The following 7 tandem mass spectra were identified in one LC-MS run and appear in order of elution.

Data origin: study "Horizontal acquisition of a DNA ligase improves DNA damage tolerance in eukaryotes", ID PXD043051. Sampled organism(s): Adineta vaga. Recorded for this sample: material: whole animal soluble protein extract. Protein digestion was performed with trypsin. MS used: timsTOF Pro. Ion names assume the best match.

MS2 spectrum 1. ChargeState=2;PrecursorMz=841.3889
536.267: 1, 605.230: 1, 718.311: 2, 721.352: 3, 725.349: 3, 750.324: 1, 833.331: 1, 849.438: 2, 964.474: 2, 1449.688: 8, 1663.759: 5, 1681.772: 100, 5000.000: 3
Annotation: 536.27 y5 | 721.35 y7 +GQ | 849.44 y8 +K | 964.47 y9 +D | 1449.69 y13 | 725.35 y13(2+) | 605.23 b5 | 718.31 b6 +L | 833.33 b7 +D | 1681.77 parent
Putative IDs:
1. TMNEELDKGQTNSSK | 0.90
PTMs: none
Formula: C66H112N20O29S
Monoisotopic mass: 1680.7625 Da
Intensity explained: 93%
Bond coverage: 6 of 14
From protein: Myosin V-like protein (D4NWD9)
Order not shown by the fragments: T1-M2, N3-E5, G9-Q10, T11-K15

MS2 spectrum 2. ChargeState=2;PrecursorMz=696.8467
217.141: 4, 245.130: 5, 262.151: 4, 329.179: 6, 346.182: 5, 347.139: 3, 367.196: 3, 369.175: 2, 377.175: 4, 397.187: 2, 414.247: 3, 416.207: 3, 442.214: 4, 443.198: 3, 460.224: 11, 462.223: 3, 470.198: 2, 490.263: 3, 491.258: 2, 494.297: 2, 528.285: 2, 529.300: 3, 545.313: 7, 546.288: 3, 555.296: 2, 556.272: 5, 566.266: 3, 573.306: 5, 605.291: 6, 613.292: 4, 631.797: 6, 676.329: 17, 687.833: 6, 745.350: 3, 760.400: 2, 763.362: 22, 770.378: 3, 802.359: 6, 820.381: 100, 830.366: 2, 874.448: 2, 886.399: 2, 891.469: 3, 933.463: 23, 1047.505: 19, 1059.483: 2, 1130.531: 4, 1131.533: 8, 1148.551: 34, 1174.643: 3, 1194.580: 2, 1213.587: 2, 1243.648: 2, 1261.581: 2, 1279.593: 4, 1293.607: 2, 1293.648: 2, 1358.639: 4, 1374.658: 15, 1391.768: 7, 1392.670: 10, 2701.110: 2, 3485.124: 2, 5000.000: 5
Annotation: 262.15 y2 +SR | 377.18 y3 +D | 490.26 y4 +I | 605.29 y5 +D | 676.33 y6 +A | 763.36 y7 +S | 820.38 y8 +G | 933.46 y9 +L | 1047.51 y10 +N | 1148.55 y11 +T | 1279.59 y12 +M | 245.13 b2 +IM | 346.18 b3 +T | 460.22 b4 +N | 573.31 b5 +L | 1131.53 b11 | 745.35 y7-18 | 802.36 y8-18 | 1130.53 y11-18 | 566.27 y11-17(2+) | 1261.58 y12-18 | 631.80 y12-17(2+) | 442.21 b4-18 | 443.20 b4-17 | 555.30 b5-18 | 556.27 b5-17 | 613.29 b6-17 | 770.38 b8-18 | 886.40 b9-17 | 217.14 a2 | 545.31 a5 | 687.83 parent-18(2+) | 1392.67 parent | 329.18 internal TNL | 347.14 internal MTN
Putative IDs:
1. IMTNLGSADIDSR | 0.99
PTMs: none
Formula: C56H97N17O22S
Monoisotopic mass: 1391.6715 Da
Intensity explained: 80%
Bond coverage: 11 of 12
Order not shown by the fragments: S12-R13

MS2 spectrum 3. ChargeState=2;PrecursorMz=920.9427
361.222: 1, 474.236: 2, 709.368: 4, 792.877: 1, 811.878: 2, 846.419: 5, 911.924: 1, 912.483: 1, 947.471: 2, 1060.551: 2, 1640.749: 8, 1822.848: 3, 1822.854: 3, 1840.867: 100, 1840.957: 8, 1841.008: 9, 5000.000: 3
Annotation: 361.22 y3 +SVR | 709.37 y6 +GYQ | 846.42 y7 +H | 947.47 y8 +T | 474.24 y8(2+) | 1060.55 y9 +L | 1640.75 y14 | 811.88 y14-18(2+) | 911.92 parent-18(2+) | 1840.87 parent
Putative IDs:
1. TVGC(cam)FSELTHGYQSVR | 0.90
PTMs: carbamidomethylation on C4
Formula: C79H121N23O26S
Monoisotopic mass: 1839.8574 Da
Intensity explained: 81%
Bond coverage: 6 of 15
Order not shown by the fragments: T1-V2, G3-E7, G11-Q13, S14-R16

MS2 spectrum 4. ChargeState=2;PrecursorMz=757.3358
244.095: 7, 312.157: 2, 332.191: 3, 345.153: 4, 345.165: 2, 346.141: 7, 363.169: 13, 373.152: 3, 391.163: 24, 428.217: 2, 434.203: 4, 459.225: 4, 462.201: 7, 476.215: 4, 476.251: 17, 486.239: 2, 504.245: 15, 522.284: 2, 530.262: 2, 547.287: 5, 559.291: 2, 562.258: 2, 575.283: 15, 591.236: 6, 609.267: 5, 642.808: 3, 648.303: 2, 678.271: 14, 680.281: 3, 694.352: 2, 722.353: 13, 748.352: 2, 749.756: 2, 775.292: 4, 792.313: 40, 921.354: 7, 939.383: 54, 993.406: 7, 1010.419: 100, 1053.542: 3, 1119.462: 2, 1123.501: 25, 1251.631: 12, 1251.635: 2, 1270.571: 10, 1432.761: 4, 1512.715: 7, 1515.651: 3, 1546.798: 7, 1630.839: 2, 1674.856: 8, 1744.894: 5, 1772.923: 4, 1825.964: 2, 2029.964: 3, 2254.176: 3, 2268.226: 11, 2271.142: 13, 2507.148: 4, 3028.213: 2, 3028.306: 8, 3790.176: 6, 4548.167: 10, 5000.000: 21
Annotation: 476.22 y4 | 591.24 y5 +D | 678.27 y6 +S | 792.31 y7 +N | 939.38 y8 +F | 1010.42 y9 +A | 1123.50 y10 +I | 562.26 y10(2+) | 1270.57 y11 +F | 244.10 b3 +GDA | 391.16 b4 +F | 504.25 b5 +I | 575.28 b6 +A | 722.35 b7 +F | 775.29 y7-17 | 373.15 b4-18 | 486.24 b5-18 | 363.17 a4 | 476.25 a5 | 547.29 a6
Putative IDs:
1. GDAFIAFNSDDDAR | 0.99
PTMs: none
Formula: C64H92N18O25
Monoisotopic mass: 1512.6481 Da
Intensity explained: 63%
Bond coverage: 8 of 13
Order not shown by the fragments: G1-A3, D11-R14

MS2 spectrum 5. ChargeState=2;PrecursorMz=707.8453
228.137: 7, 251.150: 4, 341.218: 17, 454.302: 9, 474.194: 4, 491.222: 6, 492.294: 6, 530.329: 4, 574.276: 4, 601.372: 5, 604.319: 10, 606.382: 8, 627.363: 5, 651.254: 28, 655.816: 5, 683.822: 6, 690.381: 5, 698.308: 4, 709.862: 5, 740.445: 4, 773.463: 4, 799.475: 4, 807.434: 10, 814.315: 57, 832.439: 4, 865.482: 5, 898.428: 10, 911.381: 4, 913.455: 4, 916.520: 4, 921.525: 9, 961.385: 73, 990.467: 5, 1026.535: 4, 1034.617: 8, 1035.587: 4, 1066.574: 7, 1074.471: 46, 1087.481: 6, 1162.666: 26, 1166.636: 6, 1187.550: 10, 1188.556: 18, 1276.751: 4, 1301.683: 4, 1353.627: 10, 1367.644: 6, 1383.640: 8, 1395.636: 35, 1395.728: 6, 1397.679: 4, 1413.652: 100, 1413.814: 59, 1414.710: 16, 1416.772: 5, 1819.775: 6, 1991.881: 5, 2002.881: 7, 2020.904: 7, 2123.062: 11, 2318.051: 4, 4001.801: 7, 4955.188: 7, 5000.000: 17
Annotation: 491.22 y4 | 651.25 y5 +C(cam) | 814.32 y6 +Y | 961.39 y7 +F | 1074.47 y8 +L | 1187.55 y9 +L | 228.14 b2 +NI | 341.22 b3 +L | 454.30 b4 +L | 601.37 b5 +F | 474.19 y4-17
Putative IDs:
1. NILLFYC(cam)SNDR | 0.99
PTMs: carbamidomethylation on C7
Formula: C62H95N17O19S
Monoisotopic mass: 1413.6711 Da
Intensity explained: 33%
Bond coverage: 6 of 10
Order not shown by the fragments: N1-I2, S8-R11

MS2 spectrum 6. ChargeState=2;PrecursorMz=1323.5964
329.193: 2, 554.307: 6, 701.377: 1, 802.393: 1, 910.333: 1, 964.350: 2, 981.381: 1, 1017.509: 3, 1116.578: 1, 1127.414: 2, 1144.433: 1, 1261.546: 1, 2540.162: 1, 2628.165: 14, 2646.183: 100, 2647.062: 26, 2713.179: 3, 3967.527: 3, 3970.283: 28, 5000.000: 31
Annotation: 329.19 y3 +PGR | 554.31 y5 +PQ | 701.38 y6 +F | 1017.51 y9 +TNT | 1116.58 y10 +V | 910.33 b7 | 981.38 b8 +A | 1144.43 b9 +Y | 964.35 b8-17 | 1127.41 b9-17 | 2646.18 parent
Putative IDs:
1. QTENNC(cam)YAYGTDIVTNTFPQPGR | 0.90
PTMs: carbamidomethylation on C6
Formula: C113H168N32O40S
Monoisotopic mass: 2645.1816 Da
Intensity explained: 53%
Bond coverage: 8 of 22
From protein: Uncharacterized protein (XAT740_LOCUS32058, A0A815I605)
Order not shown by the fragments: Q1-Y7, G10-I13, T15-T17, P19-Q20, P21-R23

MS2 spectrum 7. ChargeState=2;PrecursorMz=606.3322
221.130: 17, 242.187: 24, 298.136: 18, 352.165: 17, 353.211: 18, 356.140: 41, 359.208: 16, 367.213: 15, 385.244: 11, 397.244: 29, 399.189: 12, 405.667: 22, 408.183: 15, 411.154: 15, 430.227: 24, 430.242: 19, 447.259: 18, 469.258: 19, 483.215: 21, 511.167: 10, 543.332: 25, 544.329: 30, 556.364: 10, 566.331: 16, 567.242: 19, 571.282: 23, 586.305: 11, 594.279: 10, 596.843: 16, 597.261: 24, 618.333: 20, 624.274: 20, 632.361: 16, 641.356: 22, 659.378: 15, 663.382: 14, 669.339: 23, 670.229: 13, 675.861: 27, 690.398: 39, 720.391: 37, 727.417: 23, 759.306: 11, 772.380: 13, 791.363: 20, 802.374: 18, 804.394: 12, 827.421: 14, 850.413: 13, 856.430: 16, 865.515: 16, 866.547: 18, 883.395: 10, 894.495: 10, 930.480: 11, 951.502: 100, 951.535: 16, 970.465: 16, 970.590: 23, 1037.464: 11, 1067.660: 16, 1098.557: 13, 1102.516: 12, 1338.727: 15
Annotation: 359.21 y3 +PSR | 430.24 y4 +A | 543.33 y5 +I | 690.40 y6 +F | 894.50 y8 +GF | 951.50 y9 +G | 1098.56 y10 +F | 669.34 b6
Putative IDs:
1. LFGGFFIAPSR | 0.90
2. LFGGFFLAPSR | 0.10
The sequence fits with Ile and with Leu.
PTMs: none
Formula: C60H86N14O13
Monoisotopic mass: 1210.6499 Da
Intensity explained: 20%
Bond coverage: 7 of 10
Order not shown by the fragments: G4-F5, P9-R11